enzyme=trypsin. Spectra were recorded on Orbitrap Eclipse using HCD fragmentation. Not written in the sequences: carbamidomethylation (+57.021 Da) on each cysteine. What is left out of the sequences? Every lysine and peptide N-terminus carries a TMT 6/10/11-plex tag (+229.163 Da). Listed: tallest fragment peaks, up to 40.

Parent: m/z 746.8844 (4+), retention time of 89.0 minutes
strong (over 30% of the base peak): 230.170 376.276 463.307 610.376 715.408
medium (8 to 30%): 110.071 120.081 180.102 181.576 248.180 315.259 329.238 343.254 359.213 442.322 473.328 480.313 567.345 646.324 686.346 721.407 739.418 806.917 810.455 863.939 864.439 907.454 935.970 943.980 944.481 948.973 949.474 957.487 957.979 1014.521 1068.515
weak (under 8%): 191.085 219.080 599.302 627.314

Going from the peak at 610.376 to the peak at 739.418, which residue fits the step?
With a residue mass of 129.043, glutamate (E) matches the gap of 129.042.

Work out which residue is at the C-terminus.
Lysine, i.e. K.

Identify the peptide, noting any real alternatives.
LHSQEEDFRLQNSTLM(ox)AEFSK 99%

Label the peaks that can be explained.
y1 +K	376.276
y2 +S	463.307
y3 +F	610.376
y4 +E	739.418
y5 +A	810.455
y6 +M(ox)	957.487
b1 +L	343.254
b2 +H	480.313
b3 +S	567.345
b7	1068.515
b9 2+ +FR	686.346
b11 2+ +LQ	806.917
b12 2+ +N	863.939
b13 2+ +S	907.454
b14 2+ +T	957.979
b15 2+ +L	1014.521
y4-H2O	721.407
b14-H2O 2+	948.973
b14-NH3 2+	949.474
a1	315.259
internal-M(ox)A-CO	191.085
internal-M(ox)A	219.080
Imm-H	110.071
Imm-F	120.081
tag ion	230.170
b12 2+ isotope	864.439

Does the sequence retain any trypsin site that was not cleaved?
1 left uncut: after R9.

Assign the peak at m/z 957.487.
mz=957.487; ion=y6; description=the last 6 residues (MAEFSK), charge 1+